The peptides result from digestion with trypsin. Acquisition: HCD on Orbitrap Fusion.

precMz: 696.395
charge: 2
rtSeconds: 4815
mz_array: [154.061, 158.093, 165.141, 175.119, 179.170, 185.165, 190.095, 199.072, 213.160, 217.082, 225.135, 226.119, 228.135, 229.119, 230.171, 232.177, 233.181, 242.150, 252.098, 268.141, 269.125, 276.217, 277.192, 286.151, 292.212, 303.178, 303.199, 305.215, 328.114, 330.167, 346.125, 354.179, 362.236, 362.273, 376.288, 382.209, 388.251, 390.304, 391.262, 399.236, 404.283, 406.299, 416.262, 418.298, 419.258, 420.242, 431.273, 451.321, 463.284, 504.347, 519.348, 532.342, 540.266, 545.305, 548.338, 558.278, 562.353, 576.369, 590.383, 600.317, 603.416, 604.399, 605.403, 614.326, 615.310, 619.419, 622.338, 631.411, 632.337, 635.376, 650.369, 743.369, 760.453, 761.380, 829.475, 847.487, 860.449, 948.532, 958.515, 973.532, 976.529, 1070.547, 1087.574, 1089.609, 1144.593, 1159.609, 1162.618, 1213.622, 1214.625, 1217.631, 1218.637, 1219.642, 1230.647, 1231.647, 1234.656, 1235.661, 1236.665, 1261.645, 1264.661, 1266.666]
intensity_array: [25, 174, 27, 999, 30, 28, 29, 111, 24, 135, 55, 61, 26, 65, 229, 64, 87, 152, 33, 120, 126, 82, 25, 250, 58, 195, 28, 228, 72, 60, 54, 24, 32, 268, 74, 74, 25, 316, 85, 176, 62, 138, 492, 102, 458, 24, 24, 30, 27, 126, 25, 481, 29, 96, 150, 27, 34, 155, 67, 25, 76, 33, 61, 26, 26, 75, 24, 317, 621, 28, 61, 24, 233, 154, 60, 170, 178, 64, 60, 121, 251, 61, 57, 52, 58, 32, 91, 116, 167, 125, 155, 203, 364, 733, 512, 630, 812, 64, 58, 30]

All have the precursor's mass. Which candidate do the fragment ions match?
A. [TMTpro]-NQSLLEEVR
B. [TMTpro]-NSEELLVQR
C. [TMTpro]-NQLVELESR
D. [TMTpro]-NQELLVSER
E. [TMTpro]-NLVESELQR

E: [TMTpro]-NLVESELQR. Matched b and y ion counts: 3 for A, 5 for B, 3 for C, 3 for D and 15 for E.

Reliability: very strong
Marked peaks: 175.119: y(1)+, 303.178: y(2)+, 416.262: y(3)+, 545.305: y(4)+, 632.337: y(5)+, 761.380: y(6)+, 860.449: y(7)+, 973.532: y(8)+, 419.258: b(1)+, 532.342: b(2)+, 631.411: b(3)+, 760.453: b(4)+, 847.487: b(5)+, 976.529: b(6)+, 1089.609: b(7)+, 158.093: y(1)-NH3+, 286.151: y(2)-NH3+, 399.236: y(3)-NH3+, 614.326: y(5)-H2O+, 615.310: y(5)-NH3+, 743.369: y(6)-H2O+, 829.475: b(5)-H2O+, 958.515: b(6)-H2O+, 391.262: a(1)+, 504.347: a(2)+, 603.416: a(3)+, 948.532: a(6)+, 185.165: LV-CO internal, 199.072: ES-H2O internal, 213.160: LV internal, 217.082: ES internal, 229.119: VE internal, 242.150: LQ internal, 328.114: ESE-H2O internal, 330.167: SEL internal, 346.125: ESE internal, 305.215: intact tag